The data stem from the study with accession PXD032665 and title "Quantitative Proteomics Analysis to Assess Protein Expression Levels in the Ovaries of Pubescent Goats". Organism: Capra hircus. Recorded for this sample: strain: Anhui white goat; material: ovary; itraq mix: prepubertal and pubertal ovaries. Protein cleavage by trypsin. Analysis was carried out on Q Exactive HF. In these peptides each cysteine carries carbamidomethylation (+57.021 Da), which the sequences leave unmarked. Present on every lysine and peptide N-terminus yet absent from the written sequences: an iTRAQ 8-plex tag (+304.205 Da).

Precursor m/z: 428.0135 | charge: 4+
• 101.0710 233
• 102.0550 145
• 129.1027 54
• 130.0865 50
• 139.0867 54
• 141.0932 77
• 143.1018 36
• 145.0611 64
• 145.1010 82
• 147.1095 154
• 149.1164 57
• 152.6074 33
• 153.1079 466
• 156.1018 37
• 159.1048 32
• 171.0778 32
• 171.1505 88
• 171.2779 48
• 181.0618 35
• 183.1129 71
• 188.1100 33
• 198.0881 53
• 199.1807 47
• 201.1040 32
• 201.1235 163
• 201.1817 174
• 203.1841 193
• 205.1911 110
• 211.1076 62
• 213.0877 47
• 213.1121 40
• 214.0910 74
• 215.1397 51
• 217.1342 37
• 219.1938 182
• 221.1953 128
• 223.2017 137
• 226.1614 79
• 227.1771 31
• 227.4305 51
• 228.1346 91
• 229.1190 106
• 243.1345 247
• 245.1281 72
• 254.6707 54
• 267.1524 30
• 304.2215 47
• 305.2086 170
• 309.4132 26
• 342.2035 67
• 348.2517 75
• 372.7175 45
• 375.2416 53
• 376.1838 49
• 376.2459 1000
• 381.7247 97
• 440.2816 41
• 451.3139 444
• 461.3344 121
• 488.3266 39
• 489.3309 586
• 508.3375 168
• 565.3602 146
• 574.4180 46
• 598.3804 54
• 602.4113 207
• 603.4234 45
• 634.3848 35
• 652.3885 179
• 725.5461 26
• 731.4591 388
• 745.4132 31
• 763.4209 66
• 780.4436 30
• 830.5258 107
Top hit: ALLEVVQSGGK, 0.99
Mods: only the fixed ones; Theoretical neutral mass: 1708.0344 Da; Error: -5.6 ppm; Backbone bonds with an ion: 10 of 10; Observed mass: 1708.025 Da; Residues the ladder does not order: none
Ions assigned: y1 (451.31), y1^2 (226.16), y2 (508.34), y2^2 (254.67), y3 (565.36), y4 (652.39), y5 (780.44), b1 (376.25), b2 (489.33), b3 (602.41), b4 (731.46), b5 (830.53), y4-H2O (634.38), y5-NH3 (763.42), y5-H2O^2 (381.72), a1 (348.25), a2 (461.33), a3 (574.42), internal SG (145.06), internal EV-CO (201.12), internal EV-H2O (211.11), internal LE-CO (215.14), internal VQ (228.13), internal EV (229.12), internal LE (243.13), imm(Q) (101.07), imm(E) (102.06), whole tag (305.21)